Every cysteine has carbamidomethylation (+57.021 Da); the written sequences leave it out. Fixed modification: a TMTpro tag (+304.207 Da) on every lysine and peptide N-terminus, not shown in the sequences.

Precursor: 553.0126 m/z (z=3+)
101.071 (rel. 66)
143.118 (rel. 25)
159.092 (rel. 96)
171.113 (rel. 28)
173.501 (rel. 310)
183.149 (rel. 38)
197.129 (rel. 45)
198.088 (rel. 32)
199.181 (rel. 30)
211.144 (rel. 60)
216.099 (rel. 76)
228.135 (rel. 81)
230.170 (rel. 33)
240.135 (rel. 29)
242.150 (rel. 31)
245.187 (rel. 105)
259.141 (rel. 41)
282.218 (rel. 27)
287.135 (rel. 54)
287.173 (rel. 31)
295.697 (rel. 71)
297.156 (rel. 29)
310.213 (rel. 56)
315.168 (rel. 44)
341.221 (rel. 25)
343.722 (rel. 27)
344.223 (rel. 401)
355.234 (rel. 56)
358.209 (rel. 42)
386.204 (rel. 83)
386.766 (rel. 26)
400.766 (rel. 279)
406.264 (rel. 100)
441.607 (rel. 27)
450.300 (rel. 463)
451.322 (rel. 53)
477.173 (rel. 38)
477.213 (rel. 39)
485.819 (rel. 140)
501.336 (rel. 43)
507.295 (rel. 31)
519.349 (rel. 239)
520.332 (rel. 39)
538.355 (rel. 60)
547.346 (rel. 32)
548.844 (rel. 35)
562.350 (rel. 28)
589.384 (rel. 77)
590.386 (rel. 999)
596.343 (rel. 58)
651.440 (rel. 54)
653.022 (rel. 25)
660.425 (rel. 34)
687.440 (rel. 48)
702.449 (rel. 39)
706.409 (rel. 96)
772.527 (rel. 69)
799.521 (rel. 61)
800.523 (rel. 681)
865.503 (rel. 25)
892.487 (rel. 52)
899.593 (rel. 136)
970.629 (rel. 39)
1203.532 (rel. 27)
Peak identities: 101.071 -> immonium Q | 198.088 -> int. ASG-18 | 216.099 -> int. ASG | 228.135 -> int. GAV | 245.187 -> y2 | 287.135 -> int. ASGA | 310.213 -> int. PLV | 315.168 -> int. VASG | 341.221 -> int. VQL | 355.234 -> y3-18 | 406.264 -> b1 | 501.336 -> b2-18 | 519.349 -> b2 | 590.386 -> b3 | 687.440 -> b4 | 772.527 -> a5 | 800.523 -> b5 | 899.593 -> b6 | 970.629 -> b7
Suggested sequence: TIAPLVASGAVQLI, firm, 99%
PTMs: only the fixed ones
Formula: C70[13C]7H134N16[15N]2O21
Precursor error: +0.8 ppm
Explained intensity: 47%
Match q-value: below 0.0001
Protein's organism: Mus musculus
Order not fixed by the main ion series: S8-Q12

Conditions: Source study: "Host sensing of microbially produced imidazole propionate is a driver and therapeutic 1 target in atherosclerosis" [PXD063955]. Taxonomy: Mus musculus. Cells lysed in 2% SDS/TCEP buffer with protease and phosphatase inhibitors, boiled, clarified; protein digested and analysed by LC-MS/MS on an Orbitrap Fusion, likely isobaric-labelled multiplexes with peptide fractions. Protein cleavage by trypsin. Which instrument and fragmentation? Orbitrap Fusion and HCD.